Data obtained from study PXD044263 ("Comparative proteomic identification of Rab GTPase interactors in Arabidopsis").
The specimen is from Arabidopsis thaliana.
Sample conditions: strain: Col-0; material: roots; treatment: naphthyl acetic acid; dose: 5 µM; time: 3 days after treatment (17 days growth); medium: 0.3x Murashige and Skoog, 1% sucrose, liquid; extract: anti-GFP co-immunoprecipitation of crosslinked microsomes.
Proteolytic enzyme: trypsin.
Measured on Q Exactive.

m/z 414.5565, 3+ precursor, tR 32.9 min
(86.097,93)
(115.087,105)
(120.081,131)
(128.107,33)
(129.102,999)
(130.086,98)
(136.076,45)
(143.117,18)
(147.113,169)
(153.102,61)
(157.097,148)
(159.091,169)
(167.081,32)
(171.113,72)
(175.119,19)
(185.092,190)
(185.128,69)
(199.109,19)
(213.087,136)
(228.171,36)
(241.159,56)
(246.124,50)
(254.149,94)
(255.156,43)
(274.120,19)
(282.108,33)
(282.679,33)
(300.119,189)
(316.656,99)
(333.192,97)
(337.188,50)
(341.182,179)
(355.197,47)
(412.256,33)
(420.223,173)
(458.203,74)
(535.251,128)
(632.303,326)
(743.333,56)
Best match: VKPSPTPDSWK
Est. probability: 99%
Modifications: none
Elemental formula: C57H88N14O17
Mass error: +2.0 ppm
Intensity explained: 59%
Residues whose order the peaks leave open: V1-K2, P3-S4
Marked peaks:
m/z 147.113: y1
m/z 333.192: y2
m/z 420.223: y3
m/z 535.251: y4
m/z 632.303: y5
m/z 316.656: y5 2+
m/z 228.171: b2
m/z 412.256: b4
m/z 255.156: b5 2+
m/z 129.102: y1-H2O
m/z 130.086: y1-NH3
m/z 282.108: internal PDS-H2O
m/z 300.119: internal PDS
m/z 159.091: imm W